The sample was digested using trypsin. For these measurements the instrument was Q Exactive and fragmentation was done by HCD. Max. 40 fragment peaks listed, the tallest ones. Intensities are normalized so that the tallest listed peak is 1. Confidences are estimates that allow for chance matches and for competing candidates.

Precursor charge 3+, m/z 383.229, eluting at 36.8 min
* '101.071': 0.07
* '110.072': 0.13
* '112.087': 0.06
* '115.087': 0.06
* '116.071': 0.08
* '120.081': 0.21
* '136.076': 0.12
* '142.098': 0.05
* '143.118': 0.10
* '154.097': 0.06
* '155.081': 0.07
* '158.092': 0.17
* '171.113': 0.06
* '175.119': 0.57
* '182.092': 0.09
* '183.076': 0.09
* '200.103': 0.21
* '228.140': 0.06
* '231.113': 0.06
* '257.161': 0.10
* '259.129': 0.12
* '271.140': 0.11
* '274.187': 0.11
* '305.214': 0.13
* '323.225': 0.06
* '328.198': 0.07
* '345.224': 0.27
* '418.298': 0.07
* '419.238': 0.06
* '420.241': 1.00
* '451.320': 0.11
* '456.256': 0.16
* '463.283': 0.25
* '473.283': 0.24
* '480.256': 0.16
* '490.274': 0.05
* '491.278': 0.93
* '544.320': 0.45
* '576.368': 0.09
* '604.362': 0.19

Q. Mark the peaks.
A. [(175.119, "y1 +R"), (274.187, "y2 +V"), (345.224, "y3 +A"), (473.283, "y4 +Q"), (544.320, "y5 +A"), (420.241, "b1 +[+304.2071]-D"), (491.278, "b2 +A"), (604.362, "b3 +I"), (158.092, "y1-NH3"), (257.161, "y2-NH3"), (328.198, "y3-NH3"), (456.256, "y4-NH3"), (463.283, "a2"), (576.368, "a3"), (143.118, "internal AV-CO"), (171.113, "internal AV"), (200.103, "internal AQ"), (271.140, "internal AQA"), (101.071, "Imm-Q"), (112.087, "Imm-R-NH3"), (305.214, "cleaved tag")]

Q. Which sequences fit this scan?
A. [+304.2071]-DAIAQAVR [99%]